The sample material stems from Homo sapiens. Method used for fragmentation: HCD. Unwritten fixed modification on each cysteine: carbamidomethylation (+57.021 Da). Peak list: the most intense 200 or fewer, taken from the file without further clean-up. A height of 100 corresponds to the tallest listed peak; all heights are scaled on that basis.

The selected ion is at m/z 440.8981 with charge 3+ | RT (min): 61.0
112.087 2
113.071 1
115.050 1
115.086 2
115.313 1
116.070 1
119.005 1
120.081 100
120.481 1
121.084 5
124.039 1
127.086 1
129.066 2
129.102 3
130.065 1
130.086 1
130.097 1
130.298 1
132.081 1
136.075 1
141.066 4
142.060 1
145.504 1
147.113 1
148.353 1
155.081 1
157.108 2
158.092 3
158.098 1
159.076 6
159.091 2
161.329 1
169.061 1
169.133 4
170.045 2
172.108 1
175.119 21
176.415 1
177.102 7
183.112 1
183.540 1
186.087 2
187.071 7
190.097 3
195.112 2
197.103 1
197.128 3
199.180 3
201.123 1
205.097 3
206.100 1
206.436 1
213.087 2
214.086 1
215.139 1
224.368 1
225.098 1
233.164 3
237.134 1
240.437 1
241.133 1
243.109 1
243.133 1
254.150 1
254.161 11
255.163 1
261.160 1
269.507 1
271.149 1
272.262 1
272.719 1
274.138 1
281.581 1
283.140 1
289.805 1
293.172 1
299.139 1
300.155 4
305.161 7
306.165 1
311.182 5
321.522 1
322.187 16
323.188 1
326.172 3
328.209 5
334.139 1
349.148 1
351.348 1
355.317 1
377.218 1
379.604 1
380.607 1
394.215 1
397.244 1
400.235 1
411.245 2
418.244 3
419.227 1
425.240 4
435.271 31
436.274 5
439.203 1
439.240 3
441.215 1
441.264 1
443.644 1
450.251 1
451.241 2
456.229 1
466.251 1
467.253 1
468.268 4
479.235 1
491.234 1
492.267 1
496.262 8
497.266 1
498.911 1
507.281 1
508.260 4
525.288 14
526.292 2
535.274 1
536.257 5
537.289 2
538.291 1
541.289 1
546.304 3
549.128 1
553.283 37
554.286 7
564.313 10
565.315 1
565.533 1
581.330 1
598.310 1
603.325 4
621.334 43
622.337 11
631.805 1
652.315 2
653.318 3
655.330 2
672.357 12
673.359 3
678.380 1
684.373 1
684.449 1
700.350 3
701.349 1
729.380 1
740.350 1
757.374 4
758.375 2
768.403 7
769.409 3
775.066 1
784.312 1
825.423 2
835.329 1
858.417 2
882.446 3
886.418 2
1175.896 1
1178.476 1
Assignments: y1 +R (175.119); y2 +F (322.187); y3 +L (435.271); y4 +E (564.313); y5 +G (621.334); y6 +F (768.403); y7 +G (825.423); y8 +G (882.446); b2 +RP (254.161); b3 +G (311.182); b4 +Q (439.240); b5 +G (496.262); b6 +G (553.283); b7 +F (700.350); b8 +G (757.374); b9 +E (886.418); y1-H2O (157.108); y1-NH3 (158.092); y2-NH3 (305.161); y3-NH3 (418.244); y4-H2O (546.304); y5-H2O (603.325); b2-NH3 (237.134); b3-H2O (293.172); b5-NH3 (479.235); b6-H2O (535.274); b6-NH3 (536.257); b8-NH3 (740.350); a4 (411.245); a5 (468.268); a6 (525.288); a7 (672.357); a8 (729.380); a9 (858.417); internal GG (115.050); internal PG-CO (127.086); internal PG (155.081); internal GE-CO (159.076); internal GE-H2O (169.061); internal GF-CO (177.102); internal GQ (186.087); internal GE (187.071); internal GF (205.097); internal EL-CO (215.139); internal LF-CO (233.164); internal GQG (243.109); internal EL (243.133); internal LF (261.160); internal PGQ (283.140); internal GEL (300.155); internal FGE (334.139); imm R-NH3 (112.087); imm F (120.081); imm F isotope (121.084); internal GF isotope (206.100); b2 isotope (255.163); y2-NH3 isotope (306.165); y2 isotope (323.188); y3 isotope (436.274); b5 isotope (497.266); a6 isotope (526.292); b6 isotope (554.286); y4 isotope (565.315); y5 isotope (622.337); a7 isotope (673.359); b7 isotope (701.349); b8 isotope (758.375); y6 isotope (769.409)
Candidate sequences:
- RPGQGGFGELFR 0.99
Formula: C59H89N19O16; Calculated mass: 1319.6735 Da; Precursor error: -0.8 ppm; Matched intensity: 80%; Source protein: Sorting and assembly machinery component 50 homolog (SAMM50, Q9Y512); Residues: 381-392; Measured neutral mass: 1319.672 Da; Order taken from the database: R1-P2